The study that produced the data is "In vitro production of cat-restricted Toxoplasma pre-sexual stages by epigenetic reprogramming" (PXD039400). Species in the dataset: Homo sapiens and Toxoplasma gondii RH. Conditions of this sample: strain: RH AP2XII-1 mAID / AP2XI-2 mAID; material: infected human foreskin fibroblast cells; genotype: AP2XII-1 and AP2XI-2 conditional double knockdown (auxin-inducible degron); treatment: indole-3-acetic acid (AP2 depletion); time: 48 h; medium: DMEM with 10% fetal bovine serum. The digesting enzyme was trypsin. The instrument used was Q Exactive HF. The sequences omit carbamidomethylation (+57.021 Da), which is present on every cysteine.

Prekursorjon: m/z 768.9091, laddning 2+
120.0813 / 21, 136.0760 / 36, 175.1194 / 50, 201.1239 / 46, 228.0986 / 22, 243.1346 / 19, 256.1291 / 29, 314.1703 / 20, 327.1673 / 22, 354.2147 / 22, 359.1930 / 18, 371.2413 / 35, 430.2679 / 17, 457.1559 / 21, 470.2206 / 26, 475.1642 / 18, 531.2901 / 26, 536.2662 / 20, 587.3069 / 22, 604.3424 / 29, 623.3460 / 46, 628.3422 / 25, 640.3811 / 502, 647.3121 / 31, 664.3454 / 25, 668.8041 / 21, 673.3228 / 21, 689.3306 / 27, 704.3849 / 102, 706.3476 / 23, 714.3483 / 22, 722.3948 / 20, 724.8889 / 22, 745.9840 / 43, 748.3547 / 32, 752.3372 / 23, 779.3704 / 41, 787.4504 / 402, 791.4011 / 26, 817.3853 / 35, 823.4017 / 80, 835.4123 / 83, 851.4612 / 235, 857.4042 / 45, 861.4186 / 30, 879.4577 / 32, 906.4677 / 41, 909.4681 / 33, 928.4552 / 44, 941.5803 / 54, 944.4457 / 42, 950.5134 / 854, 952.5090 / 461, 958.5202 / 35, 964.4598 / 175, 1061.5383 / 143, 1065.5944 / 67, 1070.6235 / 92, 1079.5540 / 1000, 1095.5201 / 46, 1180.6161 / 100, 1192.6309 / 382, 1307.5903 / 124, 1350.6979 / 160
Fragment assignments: 175.1194 = y1 | 371.2413 = y3 | 640.3811 = y6 | 787.4504 = y7 | 950.5134 = y8 | 1079.5540 = y9 | 1192.6309 = y10 | 1350.6979 = y12 | 587.3069 = b6 | 1095.5201 = b10 | 354.2147 = y3-NH3 | 623.3460 = y6-NH3 | 1061.5383 = y9-H2O | 256.1291 = b3-H2O | 327.1673 = b4-H2O | 243.1346 = LE internal | 314.1703 = ALE internal | 359.1930 = SSAL internal | 120.0813 = immonium F | 136.0760 = immonium Y
Rank 1: VSSALEYFPTAPVR
Chance of being right: 0.99
Other candidates: none
Mods: none | Error: +3.4 ppm | Explained intensity: 60% | From protein: Putative transporter (BN1205_003370, B9PQV4) | Protein's organism: Toxoplasma gondii | Measured neutral mass: 1535.804 Da